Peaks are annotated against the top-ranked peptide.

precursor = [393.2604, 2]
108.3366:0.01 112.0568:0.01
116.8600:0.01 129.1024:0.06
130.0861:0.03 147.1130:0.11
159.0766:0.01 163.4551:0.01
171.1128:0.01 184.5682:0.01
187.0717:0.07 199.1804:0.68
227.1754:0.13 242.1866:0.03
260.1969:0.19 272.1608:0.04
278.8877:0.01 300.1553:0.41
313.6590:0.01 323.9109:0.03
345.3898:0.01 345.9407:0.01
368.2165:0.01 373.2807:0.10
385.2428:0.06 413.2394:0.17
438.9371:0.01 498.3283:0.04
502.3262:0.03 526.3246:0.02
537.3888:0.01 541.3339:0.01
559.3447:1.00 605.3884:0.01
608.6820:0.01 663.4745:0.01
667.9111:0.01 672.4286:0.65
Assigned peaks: 147.1130 (y1); 260.1969 (y2); 373.2807 (y3); 502.3262 (y4); 559.3447 (y5); 672.4286 (y6); 227.1754 (b2); 413.2394 (b4); 526.3246 (b5); 129.1024 (y1-H2O); 130.0861 (y1-NH3); 242.1866 (y2-H2O); 541.3339 (y5-H2O); 199.1804 (a2); 385.2428 (a4); 498.3283 (a5); 159.0766 (int(GE-CO)); 171.1128 (int(LG)); 187.0717 (int(GE)); 300.1553 (int(LGE))
Proposed sequence: LLGELLK, probability 0.50; alternatively IIGELLK, probability 0.50
The sequence fits with Ile and with Leu.
Precursor neutral mass: 784.506 Da

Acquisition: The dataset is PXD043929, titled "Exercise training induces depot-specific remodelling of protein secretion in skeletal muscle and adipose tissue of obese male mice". The sample comes from Mus musculus. Sample details: material: visceral (epididymal) adipose tissue explant secretome; treatment: exercise training; health: obese; medium: EX-CELL 325 PF CHO serum-free medium. The sample was digested using trypsin.